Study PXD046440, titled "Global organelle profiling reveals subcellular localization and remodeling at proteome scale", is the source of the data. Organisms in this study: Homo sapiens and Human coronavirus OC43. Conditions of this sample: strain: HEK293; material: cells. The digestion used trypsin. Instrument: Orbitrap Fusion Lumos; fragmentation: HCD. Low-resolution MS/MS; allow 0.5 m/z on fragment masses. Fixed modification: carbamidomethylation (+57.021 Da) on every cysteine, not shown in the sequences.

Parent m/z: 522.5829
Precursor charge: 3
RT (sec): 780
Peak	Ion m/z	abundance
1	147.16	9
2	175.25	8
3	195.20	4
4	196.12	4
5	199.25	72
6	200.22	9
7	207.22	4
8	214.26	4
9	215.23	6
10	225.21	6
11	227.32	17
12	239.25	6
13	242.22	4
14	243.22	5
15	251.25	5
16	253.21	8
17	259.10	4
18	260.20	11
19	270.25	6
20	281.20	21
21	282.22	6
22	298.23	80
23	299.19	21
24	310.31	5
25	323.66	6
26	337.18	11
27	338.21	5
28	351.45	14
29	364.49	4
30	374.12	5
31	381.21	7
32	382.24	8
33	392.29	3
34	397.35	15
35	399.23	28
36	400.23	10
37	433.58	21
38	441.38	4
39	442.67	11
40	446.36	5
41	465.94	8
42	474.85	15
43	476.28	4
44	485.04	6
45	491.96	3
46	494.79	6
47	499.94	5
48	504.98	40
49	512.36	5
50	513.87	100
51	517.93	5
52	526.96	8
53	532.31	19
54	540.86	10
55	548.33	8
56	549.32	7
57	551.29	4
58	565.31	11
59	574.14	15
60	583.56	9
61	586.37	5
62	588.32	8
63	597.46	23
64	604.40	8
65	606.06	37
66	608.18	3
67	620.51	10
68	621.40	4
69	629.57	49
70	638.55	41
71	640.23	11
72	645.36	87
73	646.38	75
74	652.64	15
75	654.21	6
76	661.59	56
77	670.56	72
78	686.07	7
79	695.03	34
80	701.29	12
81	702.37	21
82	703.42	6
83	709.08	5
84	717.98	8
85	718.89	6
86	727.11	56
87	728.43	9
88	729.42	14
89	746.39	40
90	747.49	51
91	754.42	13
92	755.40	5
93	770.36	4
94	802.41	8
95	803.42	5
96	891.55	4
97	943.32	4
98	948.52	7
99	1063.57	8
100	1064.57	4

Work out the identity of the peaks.
y1 at 147.16 | y2 at 260.20 | y3 at 397.35 | y4 at 512.36 | y5 at 640.23 | y6 at 754.42 | y7 at 891.55 | y7^2+ at 446.36 | y7^3+ at 298.23 | y8 at 948.52 | y8^2+ at 474.85 | y9 at 1063.57 | y9^2+ at 532.31 | y10^2+ at 606.06 | y11^2+ at 670.56 | y12^2+ at 727.11 | b2 at 227.32 | y2-H2O at 242.22 | y12-H2O^2+ at 717.98 | b12-H2O^2+ at 701.29 | a2 or y3^2+ at 199.25 | y6 isotope at 755.40 | y9 isotope at 1064.57

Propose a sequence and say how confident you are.
LLEM(ox)DGHNQDHLK (99%)

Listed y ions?
y1, y2, y3, y4, y5, y6, y7, y8, y9, y10, y11 and y12.

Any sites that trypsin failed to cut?
No missed sites.

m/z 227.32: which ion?
The peak at m/z 227.32 is the ion b2, which here means the first 2 residues (LL), charge 1+.

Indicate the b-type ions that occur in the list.
b2.